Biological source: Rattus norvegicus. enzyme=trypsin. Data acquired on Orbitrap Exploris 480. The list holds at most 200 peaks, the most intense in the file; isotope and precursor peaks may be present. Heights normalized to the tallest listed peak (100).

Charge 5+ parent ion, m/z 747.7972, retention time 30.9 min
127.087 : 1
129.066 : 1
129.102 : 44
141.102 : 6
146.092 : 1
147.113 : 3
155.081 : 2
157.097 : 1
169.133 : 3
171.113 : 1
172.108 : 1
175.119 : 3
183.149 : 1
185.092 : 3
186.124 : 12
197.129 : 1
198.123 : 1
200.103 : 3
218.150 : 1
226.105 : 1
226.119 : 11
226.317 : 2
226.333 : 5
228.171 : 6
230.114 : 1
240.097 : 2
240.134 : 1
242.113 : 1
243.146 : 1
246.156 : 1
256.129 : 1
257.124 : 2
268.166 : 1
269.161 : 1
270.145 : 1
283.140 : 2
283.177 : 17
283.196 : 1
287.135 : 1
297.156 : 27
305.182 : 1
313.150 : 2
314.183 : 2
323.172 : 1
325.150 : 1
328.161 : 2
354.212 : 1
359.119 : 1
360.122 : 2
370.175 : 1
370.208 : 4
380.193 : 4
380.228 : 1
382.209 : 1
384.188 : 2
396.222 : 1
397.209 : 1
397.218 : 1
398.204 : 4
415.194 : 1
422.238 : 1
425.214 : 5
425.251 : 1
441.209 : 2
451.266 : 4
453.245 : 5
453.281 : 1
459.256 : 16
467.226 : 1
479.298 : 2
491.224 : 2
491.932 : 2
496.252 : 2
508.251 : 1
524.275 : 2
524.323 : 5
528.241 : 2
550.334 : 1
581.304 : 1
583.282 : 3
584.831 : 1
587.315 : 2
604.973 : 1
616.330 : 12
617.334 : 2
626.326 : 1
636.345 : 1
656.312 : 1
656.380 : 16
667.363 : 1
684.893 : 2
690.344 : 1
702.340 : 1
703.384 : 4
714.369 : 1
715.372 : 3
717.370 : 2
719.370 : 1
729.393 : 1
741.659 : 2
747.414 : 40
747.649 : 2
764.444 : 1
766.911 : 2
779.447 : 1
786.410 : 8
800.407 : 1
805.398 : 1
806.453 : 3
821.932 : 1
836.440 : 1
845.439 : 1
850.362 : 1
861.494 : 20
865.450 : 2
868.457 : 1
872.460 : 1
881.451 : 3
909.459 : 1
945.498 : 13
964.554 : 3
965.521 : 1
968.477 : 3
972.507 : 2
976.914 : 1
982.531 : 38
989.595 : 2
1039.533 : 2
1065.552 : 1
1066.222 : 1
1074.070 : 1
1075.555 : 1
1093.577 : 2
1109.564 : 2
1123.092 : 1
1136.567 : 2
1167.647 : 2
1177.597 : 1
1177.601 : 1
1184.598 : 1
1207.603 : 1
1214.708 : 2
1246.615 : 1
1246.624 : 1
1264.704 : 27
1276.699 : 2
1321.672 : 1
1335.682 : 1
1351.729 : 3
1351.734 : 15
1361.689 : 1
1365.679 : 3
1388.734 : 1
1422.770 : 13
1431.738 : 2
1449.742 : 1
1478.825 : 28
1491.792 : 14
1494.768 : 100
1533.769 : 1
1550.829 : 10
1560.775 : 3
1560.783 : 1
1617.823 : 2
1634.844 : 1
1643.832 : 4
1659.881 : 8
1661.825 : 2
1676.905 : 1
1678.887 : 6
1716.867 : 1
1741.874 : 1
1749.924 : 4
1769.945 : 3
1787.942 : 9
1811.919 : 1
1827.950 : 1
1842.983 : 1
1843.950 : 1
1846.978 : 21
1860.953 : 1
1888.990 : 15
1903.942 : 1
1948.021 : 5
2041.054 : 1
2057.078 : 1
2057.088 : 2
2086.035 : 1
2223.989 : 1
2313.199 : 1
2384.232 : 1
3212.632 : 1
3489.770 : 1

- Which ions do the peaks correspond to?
  - 147.113: y1
- 218.150: y2
- 305.182: y3
- 459.256: y5
- 587.315: y6
- 715.372: y7
- 786.410: y8
- 982.531: y10
- 1167.647: y12
- 1264.704: y13
- 422.238: y13(3+)
- 1351.734: y14
- 1422.770: y15
- 1550.829: y16
- 1678.887: y17
- 1749.924: y18
- 1846.978: y19
- 616.330: y19(3+)
- 1948.021: y20
- 1074.070: y22(2+)
- 228.171: b2
- 453.281: b4
- 524.323: b5
- 779.447: b8
- 964.554: b10
- 1276.699: b13
- 1491.792: b15
- 1659.881: b17
- 1787.942: b18
- 1888.990: b19
- 2057.088: b21
- 2313.199: b23
- 2384.232: b24
- 129.102: y1-H2O
- 868.457: y9-NH3
- 667.363: y14-H2O(2+)
- 766.911: y16-H2O(2+)
- 1065.552: y22-NH3(2+)
- 3489.770: y36-H2O
- 821.932: b17-NH3(2+)
- 226.119: internal APG
- 242.113: internal SPG
- 256.129: internal PGT
- 268.166: internal PVA
- 270.145: internal TPA
- 283.140: internal QPG
- 283.177: internal GKP
- 287.135: internal QAS
- 297.156: internal PQA
- 313.150: internal PSQ
- 328.161: internal AQQ
- 354.212: internal KPQ
- 370.175: internal QPGS
- 370.208: internal GKPS
- 380.228: internal PGKP
- 384.188: internal QSPA
- 396.222: internal PVAQ
- 398.204: internal PAQT
- 415.194: internal QQAS
- 425.214: internal PAQQ
- 425.251: internal KPQA
- 441.209: internal PSQQ
- 479.298: internal PGKPV
- 496.252: internal PAQQA
- 528.241: internal PSQQS
- 550.334: internal PGKPVA
- 583.282: internal PAQQAS

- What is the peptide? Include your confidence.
  VKPQAPGTGKPSQQSPAQTPAQQASPGKPVAQQPGSAK
Est. probability: 0.99

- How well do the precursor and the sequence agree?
  Calculation gives m/z 747.7973, hence an error of -0.1 ppm.

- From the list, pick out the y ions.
  y1, y2, y3, y5, y6, y7, y8, y10, y12, y13, y14, y15, y16, y17, y18, y19, y20 and y22.